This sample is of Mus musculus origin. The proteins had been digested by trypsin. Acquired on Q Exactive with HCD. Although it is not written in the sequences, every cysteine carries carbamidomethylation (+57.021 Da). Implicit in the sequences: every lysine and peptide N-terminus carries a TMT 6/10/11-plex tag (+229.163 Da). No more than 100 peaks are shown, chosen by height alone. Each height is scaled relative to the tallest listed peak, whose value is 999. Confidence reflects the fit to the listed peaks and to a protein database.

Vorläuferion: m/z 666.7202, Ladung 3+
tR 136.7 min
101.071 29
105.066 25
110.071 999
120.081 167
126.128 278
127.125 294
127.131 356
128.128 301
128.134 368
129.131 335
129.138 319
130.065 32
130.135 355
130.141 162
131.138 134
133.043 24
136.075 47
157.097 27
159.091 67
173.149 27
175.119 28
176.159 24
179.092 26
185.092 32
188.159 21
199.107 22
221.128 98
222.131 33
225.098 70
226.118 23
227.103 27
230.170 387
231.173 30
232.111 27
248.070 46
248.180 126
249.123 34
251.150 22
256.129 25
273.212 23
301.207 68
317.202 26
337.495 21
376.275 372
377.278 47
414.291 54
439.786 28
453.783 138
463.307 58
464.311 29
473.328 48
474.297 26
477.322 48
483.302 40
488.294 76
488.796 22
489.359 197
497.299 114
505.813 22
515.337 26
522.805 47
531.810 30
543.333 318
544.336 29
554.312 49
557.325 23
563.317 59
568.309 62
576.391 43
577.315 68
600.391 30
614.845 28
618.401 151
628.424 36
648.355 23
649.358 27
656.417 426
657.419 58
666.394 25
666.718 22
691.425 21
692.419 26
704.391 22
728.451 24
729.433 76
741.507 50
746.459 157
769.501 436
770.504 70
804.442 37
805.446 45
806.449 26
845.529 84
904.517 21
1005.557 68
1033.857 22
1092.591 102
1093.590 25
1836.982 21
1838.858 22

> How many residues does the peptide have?
The peptide is 13 residues long.

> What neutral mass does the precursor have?
By the relation M = (m/z − 1.00728) × 3, M is 1997.139 Da.

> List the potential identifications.
1. ALELLHSCVQELK (prob. 99%)

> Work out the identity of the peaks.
{"101.071": "Imm-Q", "110.071": "Imm-H", "126.128": "reporter", "127.125": "reporter", "127.131": "reporter", "128.128": "reporter", "128.134": "reporter", "129.131": "reporter", "129.138": "reporter", "130.135": "reporter", "130.141": "reporter", "131.138": "reporter", "133.043": "Imm-C(cam)", "225.098": "int(HS)", "230.170": "tag ion", "231.173": "tag ion 13C", "248.070": "int(SC)", "251.150": "int(LH)", "273.212": "a1", "301.207": "b1", "376.275": "y1", "377.278": "y1 13C", "414.291": "b2", "453.783": "b6²⁺", "488.294": "b7-H2O²⁺", "488.796": "b7-H2O²⁺ 13C", "489.359": "y2", "497.299": "b7²⁺", "515.337": "a3", "543.333": "b3", "544.336": "b3 13C", "568.309": "b8-H2O²⁺", "577.315": "b8²⁺", "600.391": "y3-H2O", "618.401": "y3", "628.424": "a4", "656.417": "b4", "657.419": "b4 13C", "666.718": "precursor³⁺", "728.451": "y4-H2O", "729.433": "y4-NH3", "741.507": "a5", "746.459": "y4", "769.501": "b5", "770.504": "b5 13C", "845.529": "y5", "1005.557": "y6", "1092.591": "y7", "1093.590": "y7 13C"}

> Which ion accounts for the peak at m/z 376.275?
For m/z 376.275, the assignment is y1: the last residue (K), charge 1+.

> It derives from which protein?
Trafficking protein particle complex subunit 10 (Trappc10, Q3TLI0), residues 331 to 343.

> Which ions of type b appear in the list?
b1, b2, b3, b4, b5, b6, b7 and b8.

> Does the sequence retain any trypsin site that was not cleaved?
The peptide contains none.